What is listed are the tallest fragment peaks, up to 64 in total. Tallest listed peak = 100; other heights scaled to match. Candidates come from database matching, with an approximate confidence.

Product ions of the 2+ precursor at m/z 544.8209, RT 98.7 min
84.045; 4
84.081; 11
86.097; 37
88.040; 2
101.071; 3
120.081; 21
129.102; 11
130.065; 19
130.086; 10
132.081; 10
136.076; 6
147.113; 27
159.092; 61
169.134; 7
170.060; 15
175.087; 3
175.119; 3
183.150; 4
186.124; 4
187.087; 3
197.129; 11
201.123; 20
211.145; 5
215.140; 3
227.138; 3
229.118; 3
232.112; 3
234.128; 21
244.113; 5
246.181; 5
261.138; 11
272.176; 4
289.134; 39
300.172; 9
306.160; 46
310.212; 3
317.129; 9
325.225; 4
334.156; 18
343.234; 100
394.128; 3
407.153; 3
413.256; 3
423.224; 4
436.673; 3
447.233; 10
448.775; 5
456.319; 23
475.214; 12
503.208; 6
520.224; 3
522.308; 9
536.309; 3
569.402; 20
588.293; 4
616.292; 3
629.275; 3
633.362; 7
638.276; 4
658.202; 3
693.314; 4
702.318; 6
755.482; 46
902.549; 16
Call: WFWLLPVK, probability 0.99
Mods: none
Chemical formula: C59H81N11O9
Theoretical neutral mass: 1087.6219 Da
Precursor mass error: +4.9 ppm
Share of listed intensity explained: 65%
Bond coverage: 7 of 7
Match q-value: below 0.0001
Protein's organism: Homo sapiens
Measured neutral mass: 1087.627 Da
Residues whose order the peaks leave open: none
Fragment matches: 84.08 imm(K-NH3); 86.10 imm(L/I); 120.08 imm(F); 129.10 y1-H2O; 130.09 y1-NH3; 147.11 y1; 159.09 imm(W); 169.13 internal PV-CO; 183.15 internal LP-CO; 197.13 internal PV; 211.15 internal LP; 246.18 y2; 272.18 internal WL-CO; 300.17 internal WL; 306.16 a2; 310.21 internal LPV; 325.23 y3-H2O; 334.16 b2; 343.23 y3; 413.26 internal WLL; 456.32 y4; 536.31 precursor-NH3^2; 569.40 y5; 755.48 y6; 902.55 y7

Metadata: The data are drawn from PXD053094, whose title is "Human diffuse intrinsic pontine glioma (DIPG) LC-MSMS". The sample derives from Homo sapiens. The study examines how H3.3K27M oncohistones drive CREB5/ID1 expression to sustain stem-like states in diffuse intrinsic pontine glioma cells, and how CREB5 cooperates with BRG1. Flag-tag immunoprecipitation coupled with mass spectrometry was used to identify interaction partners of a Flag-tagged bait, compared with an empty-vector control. Whole-cell lysates of DIPG cells immunoprecipitated with anti-Flag affinity gel, eluates run on SDS-PAGE, Coomassie-stained bands excised, in-gel digested and analysed by LC-MS/MS on a Q Exactive HF; database search against human UniProt at 1% FDR. Experimental condition: material: anti-Flag immunoprecipitate from whole-cell lysate; extract: Flag affinity pull-down, SDS-PAGE gel bands. The enzyme used for digestion was trypsin. How were the spectra acquired? On Q Exactive HF, using HCD.